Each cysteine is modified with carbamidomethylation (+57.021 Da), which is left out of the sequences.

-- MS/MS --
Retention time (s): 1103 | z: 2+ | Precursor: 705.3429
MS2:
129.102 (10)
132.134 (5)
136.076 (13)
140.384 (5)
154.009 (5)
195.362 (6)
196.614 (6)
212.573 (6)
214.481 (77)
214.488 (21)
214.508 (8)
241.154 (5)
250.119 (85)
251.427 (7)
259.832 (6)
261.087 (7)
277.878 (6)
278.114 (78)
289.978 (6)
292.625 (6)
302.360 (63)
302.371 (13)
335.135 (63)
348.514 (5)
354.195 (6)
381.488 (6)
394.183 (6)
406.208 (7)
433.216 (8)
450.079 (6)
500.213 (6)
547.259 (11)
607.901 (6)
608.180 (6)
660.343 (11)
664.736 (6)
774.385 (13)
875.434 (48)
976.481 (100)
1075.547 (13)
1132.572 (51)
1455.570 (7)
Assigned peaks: [(433.216, "y4"), (547.259, "y5"), (660.343, "y6"), (774.385, "y7"), (875.434, "y8"), (976.481, "y9"), (1075.547, "y10"), (1132.572, "y11"), (278.114, "b2"), (335.135, "b3"), (261.087, "b2-NH3"), (250.119, "a2"), (136.076, "imm Y")]
Top hit: NYGVTTNLNGSNR
ID confidence: very strong
Formula: C57H92N20O22
Precursor mass error: +1.2 ppm
Share of listed intensity explained: 60%
Backbone bonds with an ion: 8 of 12
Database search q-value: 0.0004
Order taken from the database: N1-Y2, G10-R13

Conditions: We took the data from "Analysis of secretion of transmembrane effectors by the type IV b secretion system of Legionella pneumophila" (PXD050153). Material from Legionella pneumophila was analysed. The protease used was trypsin. Instrument: Q Exactive; fragmentation: HCD.